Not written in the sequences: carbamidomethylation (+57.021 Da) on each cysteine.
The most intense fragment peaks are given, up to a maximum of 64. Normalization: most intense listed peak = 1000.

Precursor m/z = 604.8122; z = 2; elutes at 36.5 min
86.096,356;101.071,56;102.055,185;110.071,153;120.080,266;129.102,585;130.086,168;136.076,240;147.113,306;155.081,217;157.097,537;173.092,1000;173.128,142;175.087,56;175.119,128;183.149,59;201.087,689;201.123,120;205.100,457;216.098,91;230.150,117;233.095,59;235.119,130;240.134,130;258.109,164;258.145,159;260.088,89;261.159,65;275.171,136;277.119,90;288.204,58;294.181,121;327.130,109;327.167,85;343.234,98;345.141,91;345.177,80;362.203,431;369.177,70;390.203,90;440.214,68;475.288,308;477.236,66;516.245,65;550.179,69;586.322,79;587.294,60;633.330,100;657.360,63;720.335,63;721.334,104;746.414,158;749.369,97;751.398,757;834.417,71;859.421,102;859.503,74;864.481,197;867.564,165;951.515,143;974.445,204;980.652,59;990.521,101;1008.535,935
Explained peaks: immonium L/I = 86.096, immonium Q = 101.071, immonium E = 102.055, immonium F = 120.080, y1-H2O = 129.102, y1-NH3 = 130.086, y1 = 147.113, a2 = 173.092, internal SL-CO = 173.128, b2 = 201.087, internal SL = 201.123, internal SQ = 216.098, b3 = 258.109, y2-NH3 = 258.145, internal LF = 261.159, y2 = 275.171, internal FE = 277.119, b4-H2O = 327.130, b4 = 345.141, y3-NH3 = 345.177, y3 = 362.203, internal LFE = 390.203, b5-H2O = 440.214, y4 = 475.288, internal SLFE = 477.236, y5-H2O = 586.322, y6 = 751.398, y7 = 864.481, y8 = 951.515, y9-H2O = 990.521, y9 = 1008.535
Leading candidate: AEGSLFELSQK
Certainty: very strong, 99%
Modifications: none | Theoretical neutral mass: 1207.6085 Da | Matched intensity: 65% | Bonds covered: 8 of 10 | Neutral mass: 1207.610 Da | Order not fixed by the main ion series: A1-E2, F6-E7
Looks chimeric with: TMDSDSYLFK (2+), giving b2 = 233.095, y2 = 294.181, b5 = 550.179, y5 = 657.360, y7 = 859.421, y8 = 974.445

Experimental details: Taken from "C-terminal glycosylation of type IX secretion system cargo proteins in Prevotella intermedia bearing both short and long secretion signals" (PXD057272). The sample analysed here came from Prevotella intermedia ATCC 25611 = DSM 20706. Experimental condition: strain: ATCC 25611; medium: brain-heart infusion and tryptic soy broth with hemin, vitamin K and cysteine; time: 24 h growth. For digestion, trypsin was used. The spectra were recorded on Orbitrap Fusion Lumos.